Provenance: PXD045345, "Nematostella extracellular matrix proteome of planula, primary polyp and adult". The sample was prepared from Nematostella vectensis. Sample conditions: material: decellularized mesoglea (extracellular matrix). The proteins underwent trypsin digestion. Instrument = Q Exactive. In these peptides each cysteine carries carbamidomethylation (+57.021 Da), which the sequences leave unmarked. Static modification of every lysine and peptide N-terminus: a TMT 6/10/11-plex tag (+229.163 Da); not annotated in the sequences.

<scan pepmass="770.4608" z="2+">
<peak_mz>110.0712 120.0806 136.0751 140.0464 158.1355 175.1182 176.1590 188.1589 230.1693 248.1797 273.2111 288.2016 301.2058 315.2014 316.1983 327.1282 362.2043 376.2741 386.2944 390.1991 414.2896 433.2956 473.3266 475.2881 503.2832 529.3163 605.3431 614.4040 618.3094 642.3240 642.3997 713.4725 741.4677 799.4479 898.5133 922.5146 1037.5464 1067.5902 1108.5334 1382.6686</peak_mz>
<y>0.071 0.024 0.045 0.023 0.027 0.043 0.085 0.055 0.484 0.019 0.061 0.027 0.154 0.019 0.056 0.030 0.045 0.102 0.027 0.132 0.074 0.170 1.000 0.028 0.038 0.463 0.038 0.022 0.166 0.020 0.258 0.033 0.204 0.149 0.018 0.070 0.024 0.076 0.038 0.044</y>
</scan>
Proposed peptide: ALDIVPNDPK [0.99]
Modified residues: only the fixed ones
Calculated monoisotopic mass: 1538.9074 Da
Precursor mass error: -0.2 ppm
Explained intensity: 71%
Cleavages seen: 7 of 9
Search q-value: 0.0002
Protein's organism: Nematostella vectensis
Observed mass: 1538.907 Da
Explained peaks: 230.1693 (whole tag), 273.2111 (a1), 301.2058 (b1), 327.1282 (int PND), 376.2741 (y1), 386.2944 (a2), 414.2896 (b2), 473.3266 (y2), 529.3163 (b3), 614.4040 (a4), 642.3997 (b4), 713.4725 (a5), 741.4677 (b5), 799.4479 (y5), 898.5133 (y6), 1067.5902 (b8)